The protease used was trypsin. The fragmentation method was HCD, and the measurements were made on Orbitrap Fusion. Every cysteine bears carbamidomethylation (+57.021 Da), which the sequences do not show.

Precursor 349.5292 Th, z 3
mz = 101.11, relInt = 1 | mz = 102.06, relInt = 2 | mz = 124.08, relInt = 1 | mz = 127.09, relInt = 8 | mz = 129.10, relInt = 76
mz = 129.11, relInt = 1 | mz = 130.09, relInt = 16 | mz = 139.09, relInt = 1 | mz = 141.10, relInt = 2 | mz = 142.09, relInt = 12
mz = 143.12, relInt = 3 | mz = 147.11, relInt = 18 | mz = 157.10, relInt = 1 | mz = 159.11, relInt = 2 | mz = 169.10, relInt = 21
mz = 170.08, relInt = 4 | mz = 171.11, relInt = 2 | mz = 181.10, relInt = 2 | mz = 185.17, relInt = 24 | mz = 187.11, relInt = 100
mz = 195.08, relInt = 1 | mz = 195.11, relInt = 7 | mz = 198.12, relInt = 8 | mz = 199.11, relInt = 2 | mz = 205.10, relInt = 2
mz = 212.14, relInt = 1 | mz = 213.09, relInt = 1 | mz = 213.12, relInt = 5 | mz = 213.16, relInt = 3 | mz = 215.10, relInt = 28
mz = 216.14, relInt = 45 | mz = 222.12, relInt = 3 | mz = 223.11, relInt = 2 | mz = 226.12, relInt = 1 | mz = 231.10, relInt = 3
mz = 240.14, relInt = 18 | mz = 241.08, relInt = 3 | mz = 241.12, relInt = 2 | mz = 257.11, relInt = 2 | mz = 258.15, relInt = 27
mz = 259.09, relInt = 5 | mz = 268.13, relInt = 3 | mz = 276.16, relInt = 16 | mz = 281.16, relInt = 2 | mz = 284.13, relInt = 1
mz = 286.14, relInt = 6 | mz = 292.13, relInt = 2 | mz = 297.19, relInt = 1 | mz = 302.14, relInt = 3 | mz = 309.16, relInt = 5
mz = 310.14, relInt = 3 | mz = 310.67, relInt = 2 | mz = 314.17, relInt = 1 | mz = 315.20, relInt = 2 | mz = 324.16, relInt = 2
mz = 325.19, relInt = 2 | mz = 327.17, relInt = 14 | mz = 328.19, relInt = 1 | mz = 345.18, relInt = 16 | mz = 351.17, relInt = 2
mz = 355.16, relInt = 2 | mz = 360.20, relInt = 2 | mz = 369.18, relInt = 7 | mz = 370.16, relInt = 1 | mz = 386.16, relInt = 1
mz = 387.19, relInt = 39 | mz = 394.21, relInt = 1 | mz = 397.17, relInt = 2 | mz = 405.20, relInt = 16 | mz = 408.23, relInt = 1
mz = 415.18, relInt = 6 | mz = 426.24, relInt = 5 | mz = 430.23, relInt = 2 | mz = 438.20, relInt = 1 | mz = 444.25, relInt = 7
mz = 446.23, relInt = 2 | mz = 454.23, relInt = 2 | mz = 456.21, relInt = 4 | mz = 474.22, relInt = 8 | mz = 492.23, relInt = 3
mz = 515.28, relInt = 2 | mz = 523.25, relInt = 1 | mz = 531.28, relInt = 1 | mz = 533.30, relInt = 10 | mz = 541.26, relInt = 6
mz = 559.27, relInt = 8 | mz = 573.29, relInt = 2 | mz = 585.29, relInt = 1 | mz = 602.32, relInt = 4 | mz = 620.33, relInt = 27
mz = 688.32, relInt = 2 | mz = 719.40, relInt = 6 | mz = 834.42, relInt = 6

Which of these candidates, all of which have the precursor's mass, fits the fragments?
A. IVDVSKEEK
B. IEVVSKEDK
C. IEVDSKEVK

Option A. Count the b and y ions that match: 11 for A, 1 for B and 1 for C.

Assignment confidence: 99%
Peak identities: 147.11 y1 +K, 276.16 y2 +E, 405.20 y3 +E, 533.30 y4 +K, 620.33 y5 +S, 310.67 y5 2+, 719.40 y6 +V, 360.20 y6 2+, 834.42 y7 +D, 213.16 b2 +IV, 328.19 b3 +D, 129.10 y1-H2O, 130.09 y1-NH3, 258.15 y2-H2O, 387.19 y3-H2O, 515.28 y4-H2O, 602.32 y5-H2O, 185.17 a2, 284.13 DVS-H2O internal, 297.19 VSK-H2O internal, 302.14 DVS internal, 314.17 VDV internal, 315.20 VSK internal, 327.17 SKE-H2O internal, 345.18 SKE internal, 430.23 DVSK internal, 444.25 VSKE internal, 474.22 SKEE internal, 101.11 imm. K, 102.06 imm. E